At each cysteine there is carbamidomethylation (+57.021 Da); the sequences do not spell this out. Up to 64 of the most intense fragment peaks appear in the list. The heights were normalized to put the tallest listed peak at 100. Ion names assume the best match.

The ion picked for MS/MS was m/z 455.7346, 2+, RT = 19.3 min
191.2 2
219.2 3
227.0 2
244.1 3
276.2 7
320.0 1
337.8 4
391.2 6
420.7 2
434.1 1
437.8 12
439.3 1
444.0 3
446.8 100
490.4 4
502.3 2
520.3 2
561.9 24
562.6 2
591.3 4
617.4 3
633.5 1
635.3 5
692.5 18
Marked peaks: 191.2 a2; 219.2 b2; 276.2 y2; 337.8 y6-H2O^2+; 391.2 y3; 446.8 p-H2O^2+; 490.4 y4; 502.3 b5-H2O; 520.3 b5; 591.3 y5; 617.4 b6-H2O; 635.3 b6; 692.5 y6
Suggested sequence: FATTVDTR - confident, 99%
Formula: C39H63N11O14
Monoisotopic mass: 909.4556 Da
Precursor error: -1.0 ppm
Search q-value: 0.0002
Measured neutral mass: 909.455 Da

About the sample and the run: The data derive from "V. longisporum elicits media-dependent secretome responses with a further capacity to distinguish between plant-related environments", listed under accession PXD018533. Sample source (organism): Verticillium longisporum. Recorded for this sample: strain: Vl43; material: culture supernatant (exoproteome); medium: simulated xylem medium; time: 4 days in test medium after 4 days pre-culture. The protein sample was treated with trypsin for digestion. Run on LTQ Orbitrap Velos, fragmented with CID. Fragment tolerance: 0.5 m/z.